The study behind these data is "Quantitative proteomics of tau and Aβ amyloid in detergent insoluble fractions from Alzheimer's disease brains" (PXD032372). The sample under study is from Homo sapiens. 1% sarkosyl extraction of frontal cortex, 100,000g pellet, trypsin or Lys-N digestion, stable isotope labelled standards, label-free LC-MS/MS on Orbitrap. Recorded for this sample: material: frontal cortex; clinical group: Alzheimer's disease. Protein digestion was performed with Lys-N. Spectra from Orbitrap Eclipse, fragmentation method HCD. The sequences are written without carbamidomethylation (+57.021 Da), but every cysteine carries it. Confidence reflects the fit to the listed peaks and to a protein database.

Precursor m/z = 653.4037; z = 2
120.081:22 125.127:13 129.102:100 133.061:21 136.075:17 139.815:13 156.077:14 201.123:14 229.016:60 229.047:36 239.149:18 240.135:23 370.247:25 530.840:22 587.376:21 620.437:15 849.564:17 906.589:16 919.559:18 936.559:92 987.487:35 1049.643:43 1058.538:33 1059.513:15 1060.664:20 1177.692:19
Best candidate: KQIPRILGPGLN
Conf.: confident
Mods: none | Chemical formula: C59H104N18O15 | Calculated monoisotopic mass: 1304.7929 Da | Intensity explained: 46% | Bonds covered: 7 of 11 | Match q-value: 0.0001 | Protein match: Large ribosomal subunit protein uL1 (RPL10A, P62906) | Protein positions: 118-129 | Observed mass: 1304.793 Da | Order not shown by the fragments: P4-L7, P9-G10
Assignments:
120.081 22 ?
125.127 13 ?
129.102 100 ?
133.061 21 y1
136.075 17 ?
139.815 13 ?
156.077 14 ?
201.123 14 ?
229.016 60 ?
229.047 36 ?
239.149 18 b2-H2O
240.135 23 b2-NH3
370.247 25 b3
530.840 22 b10^2
587.376 21 b11^2
620.437 15 ?
849.564 17 b7
906.589 16 b8
919.559 18 ?
936.559 92 y9
987.487 35 ?
1049.643 43 y10
1058.538 33 ?
1059.513 15 ?
1060.664 20 b10
1177.692 19 y11